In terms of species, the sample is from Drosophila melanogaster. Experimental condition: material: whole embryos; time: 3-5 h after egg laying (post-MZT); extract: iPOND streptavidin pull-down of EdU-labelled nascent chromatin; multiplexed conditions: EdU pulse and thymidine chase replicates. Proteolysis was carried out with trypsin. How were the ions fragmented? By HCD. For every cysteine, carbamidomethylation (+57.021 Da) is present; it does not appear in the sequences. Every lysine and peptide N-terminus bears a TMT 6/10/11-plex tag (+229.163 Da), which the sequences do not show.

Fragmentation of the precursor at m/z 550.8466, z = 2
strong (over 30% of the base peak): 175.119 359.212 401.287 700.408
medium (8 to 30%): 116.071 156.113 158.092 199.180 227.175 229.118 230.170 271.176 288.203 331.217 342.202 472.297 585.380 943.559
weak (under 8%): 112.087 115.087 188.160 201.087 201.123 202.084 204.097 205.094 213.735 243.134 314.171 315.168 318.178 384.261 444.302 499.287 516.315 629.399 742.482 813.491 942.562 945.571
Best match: ELLDIIR
Match probability: 90%
Modified residues: only the fixed ones
Calculated monoisotopic mass: 1099.6804 Da
Matched intensity: 85%
Bonds covered: 6 of 6
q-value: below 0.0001
Residues whose order the peaks leave open: none
Fragment matches: 175.119 (y1), 288.203 (y2), 401.287 (y3), 516.315 (y4), 629.399 (y5), 742.482 (y6), 359.212 (b1), 472.297 (b2), 585.380 (b3), 700.408 (b4), 813.491 (b5), 158.092 (y1-NH3), 271.176 (y2-NH3), 384.261 (y3-NH3), 499.287 (y4-NH3), 331.217 (a1), 444.302 (a2), 199.180 (int. LL-CO), 201.123 (int. LD-CO), 227.175 (int. LL), 229.118 (int. LD), 342.202 (int. LLD), 112.087 (R-NH3 immonium), 230.170 (intact tag)